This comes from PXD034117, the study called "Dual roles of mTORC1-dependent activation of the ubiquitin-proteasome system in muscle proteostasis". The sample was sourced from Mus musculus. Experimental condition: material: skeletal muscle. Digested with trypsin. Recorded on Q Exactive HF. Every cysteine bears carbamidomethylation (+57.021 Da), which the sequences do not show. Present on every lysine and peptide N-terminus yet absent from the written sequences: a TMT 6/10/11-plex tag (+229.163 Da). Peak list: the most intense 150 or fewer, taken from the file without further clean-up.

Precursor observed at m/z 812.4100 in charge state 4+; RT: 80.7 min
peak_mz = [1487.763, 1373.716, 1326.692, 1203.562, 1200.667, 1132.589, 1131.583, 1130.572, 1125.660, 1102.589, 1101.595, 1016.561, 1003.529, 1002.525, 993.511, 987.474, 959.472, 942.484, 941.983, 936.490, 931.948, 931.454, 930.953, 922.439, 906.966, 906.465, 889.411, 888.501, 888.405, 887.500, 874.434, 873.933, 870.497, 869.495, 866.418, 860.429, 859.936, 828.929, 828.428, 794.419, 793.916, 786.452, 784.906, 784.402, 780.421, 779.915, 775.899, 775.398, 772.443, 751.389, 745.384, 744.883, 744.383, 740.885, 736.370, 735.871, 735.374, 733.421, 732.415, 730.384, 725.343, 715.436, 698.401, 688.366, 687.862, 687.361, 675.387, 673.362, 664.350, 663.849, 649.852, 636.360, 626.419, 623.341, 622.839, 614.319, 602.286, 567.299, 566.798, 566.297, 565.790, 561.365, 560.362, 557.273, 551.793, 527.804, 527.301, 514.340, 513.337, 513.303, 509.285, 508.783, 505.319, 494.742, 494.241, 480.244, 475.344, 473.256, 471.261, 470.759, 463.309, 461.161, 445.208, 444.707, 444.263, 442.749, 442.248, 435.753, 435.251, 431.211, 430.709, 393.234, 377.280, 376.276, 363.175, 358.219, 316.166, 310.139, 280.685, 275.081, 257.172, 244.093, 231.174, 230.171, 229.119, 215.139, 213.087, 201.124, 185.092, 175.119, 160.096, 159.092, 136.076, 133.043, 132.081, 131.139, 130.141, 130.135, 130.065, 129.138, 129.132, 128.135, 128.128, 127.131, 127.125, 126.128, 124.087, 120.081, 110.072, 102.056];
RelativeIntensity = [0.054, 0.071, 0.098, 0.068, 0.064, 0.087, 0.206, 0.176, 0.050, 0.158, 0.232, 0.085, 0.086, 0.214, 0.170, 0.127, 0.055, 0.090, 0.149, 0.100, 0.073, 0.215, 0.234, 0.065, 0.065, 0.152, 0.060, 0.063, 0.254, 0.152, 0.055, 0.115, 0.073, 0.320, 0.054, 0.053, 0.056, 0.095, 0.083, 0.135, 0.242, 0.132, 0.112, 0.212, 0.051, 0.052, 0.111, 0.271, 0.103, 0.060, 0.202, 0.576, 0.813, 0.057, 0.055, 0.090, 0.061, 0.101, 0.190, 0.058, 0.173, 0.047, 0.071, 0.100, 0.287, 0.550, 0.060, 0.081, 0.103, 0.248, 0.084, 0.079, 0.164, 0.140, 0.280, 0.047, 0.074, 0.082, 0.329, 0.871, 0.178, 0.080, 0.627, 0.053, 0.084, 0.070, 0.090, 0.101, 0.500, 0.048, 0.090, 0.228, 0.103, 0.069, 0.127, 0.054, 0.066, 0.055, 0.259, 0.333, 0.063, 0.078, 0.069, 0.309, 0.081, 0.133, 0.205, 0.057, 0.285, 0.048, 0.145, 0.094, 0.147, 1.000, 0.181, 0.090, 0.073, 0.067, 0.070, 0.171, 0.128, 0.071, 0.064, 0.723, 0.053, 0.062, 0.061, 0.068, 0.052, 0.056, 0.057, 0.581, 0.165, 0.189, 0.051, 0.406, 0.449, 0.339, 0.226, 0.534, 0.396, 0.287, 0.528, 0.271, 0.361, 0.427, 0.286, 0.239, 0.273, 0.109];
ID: SRLEVSDDLENVCNWVVDTCLHK (prob. 90%)
PTMs: only the fixed ones
Chemical formula: C133[13C]8H226N36[15N]2O45S2
Calculated monoisotopic mass: 3245.6215 Da
Explained intensity: 64%
Bond coverage: 17 of 22
Protein match: Protein phosphatase 1B (Ppm1b, P36993)
Position in protein: 260-282
Organism: Mus musculus
Neutral mass: 3245.611 Da
Peak labels: 102.056 = E immonium; 110.072 = H immonium; 126.128 = reporter ion; 127.125 = reporter ion; 127.131 = reporter ion; 128.128 = reporter ion; 128.135 = reporter ion; 129.132 = reporter ion; 129.138 = reporter ion; 130.135 = reporter ion; 130.141 = reporter ion; 131.139 = reporter ion; 133.043 = C(cam) immonium; 159.092 = W immonium; 160.096 = W immonium 13C; 201.124 = int. EV-CO; 229.119 = int. EV; 230.171 = whole tag; 231.174 = whole tag 13C; 244.093 = int. EN; 257.172 = y2^2+; 275.081 = int. CN; 358.219 = b4^2+; 376.276 = y1; 377.280 = y1 13C; 435.251 = y5-H2O^2+; 435.753 = y5-H2O^2+ 13C; 461.161 = int. CNW; 508.783 = b7^2+; 509.285 = b7^2+ 13C; 513.337 = y2; 514.340 = y2 13C; 566.297 = b8^2+; 566.798 = b8^2+ 13C; 567.299 = b8^2+ 13C2; 622.839 = b9^2+; 623.341 = b9^2+ 13C; 626.419 = y3; 687.361 = b10^2+; 687.862 = b10^2+ 13C; 688.366 = b10^2+ 13C2; 698.401 = b4-NH3; 715.436 = b4; 735.374 = b11-H2O^2+; 735.871 = b11-NH3^2+; 736.370 = b11-NH3^2+ 13C; 744.383 = b11^2+; 744.883 = b11^2+ 13C; 745.384 = b11^2+ 13C2; 786.452 = y4; 793.916 = b12^2+; 794.419 = b12^2+ 13C; 869.495 = y5-H2O; 870.497 = y5-H2O 13C; 873.933 = b13^2+; 874.434 = b13^2+ 13C; 887.500 = y5; 888.501 = y5 13C; 922.439 = b14-NH3^2+; 930.953 = b14^2+; 931.454 = b14^2+ 13C; 931.948 = b14^2+ 13C2; 1002.525 = y6; 1003.529 = y6 13C; 1016.561 = b7; 1101.595 = y7; 1102.589 = y7 13C; 1131.583 = b8; 1132.589 = b8 13C; 1200.667 = y8; 1373.716 = b10; 1487.763 = b11